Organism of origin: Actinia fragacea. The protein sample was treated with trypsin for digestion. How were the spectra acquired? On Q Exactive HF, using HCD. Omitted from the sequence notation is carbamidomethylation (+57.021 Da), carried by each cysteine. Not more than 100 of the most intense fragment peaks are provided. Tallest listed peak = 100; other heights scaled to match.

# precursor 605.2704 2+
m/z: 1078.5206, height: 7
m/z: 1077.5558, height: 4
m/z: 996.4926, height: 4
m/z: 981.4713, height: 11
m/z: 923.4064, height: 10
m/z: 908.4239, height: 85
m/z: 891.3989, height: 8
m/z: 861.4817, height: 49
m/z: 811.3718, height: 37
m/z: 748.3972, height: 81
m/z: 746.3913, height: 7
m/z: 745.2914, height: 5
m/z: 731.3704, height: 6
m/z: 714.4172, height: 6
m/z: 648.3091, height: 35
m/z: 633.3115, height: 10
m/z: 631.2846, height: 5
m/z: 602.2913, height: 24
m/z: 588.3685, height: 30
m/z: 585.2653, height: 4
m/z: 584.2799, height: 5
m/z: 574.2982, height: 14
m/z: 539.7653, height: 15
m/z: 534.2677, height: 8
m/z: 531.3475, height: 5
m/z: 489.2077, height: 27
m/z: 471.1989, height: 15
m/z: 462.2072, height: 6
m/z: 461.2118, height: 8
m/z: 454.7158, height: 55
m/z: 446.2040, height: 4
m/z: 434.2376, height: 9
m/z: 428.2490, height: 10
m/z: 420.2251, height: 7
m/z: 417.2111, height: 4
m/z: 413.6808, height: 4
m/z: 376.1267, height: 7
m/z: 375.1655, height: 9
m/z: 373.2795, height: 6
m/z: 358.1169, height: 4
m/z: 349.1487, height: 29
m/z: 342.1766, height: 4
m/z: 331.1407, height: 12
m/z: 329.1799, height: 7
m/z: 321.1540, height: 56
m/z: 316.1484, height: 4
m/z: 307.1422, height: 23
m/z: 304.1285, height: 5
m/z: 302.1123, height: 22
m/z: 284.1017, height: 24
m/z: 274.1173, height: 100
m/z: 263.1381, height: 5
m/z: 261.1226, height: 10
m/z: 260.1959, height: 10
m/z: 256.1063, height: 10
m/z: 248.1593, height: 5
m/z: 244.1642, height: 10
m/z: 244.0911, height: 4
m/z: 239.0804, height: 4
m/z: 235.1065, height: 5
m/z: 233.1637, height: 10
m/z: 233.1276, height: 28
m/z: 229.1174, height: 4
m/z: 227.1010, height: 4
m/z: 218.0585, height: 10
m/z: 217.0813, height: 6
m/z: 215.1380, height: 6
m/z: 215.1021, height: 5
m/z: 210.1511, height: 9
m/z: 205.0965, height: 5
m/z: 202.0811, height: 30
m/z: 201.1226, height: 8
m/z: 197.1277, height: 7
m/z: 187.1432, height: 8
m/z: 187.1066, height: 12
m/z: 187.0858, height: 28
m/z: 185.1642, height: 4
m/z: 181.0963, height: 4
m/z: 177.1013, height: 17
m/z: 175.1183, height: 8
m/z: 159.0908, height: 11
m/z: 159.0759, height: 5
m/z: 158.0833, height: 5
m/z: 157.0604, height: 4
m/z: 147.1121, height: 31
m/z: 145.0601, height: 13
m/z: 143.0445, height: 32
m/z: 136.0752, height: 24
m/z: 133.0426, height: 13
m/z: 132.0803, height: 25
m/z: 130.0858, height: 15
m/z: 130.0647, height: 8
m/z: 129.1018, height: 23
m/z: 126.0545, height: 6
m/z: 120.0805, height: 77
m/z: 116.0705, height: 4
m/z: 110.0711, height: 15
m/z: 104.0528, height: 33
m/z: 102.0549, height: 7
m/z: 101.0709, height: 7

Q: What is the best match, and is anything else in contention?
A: DWPYNNLCK, 0.99

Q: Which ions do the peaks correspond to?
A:
147.1121 → y1
307.1422 → y2
420.2251 → y3
534.2677 → y4
648.3091 → y5
811.3718 → y6
908.4239 → y7
454.7158 → y7^2+
302.1123 → b2
129.1018 → y1-H2O
130.0858 → y1-NH3
631.2846 → y5-NH3
316.1484 → y5-NH3^2+
891.3989 → y7-NH3
446.2040 → y7-NH3^2+
284.1017 → b2-H2O
274.1173 → a2
342.1766 → internal NNL
375.1655 → internal PYN
489.2077 → internal PYNN
602.2913 → internal PYNNL
133.0426 → imm. C(cam)
136.0752 → imm. Y
159.0908 → imm. W

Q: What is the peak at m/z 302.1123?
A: At m/z 302.1123: b2, corresponding to the first 2 residues (DW), charge 1+.

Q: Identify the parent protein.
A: Uncharacterized protein LOC116302857 (LOC116302857, A0A6P8IM76, Actinia tenebrosa), residues 253 to 261.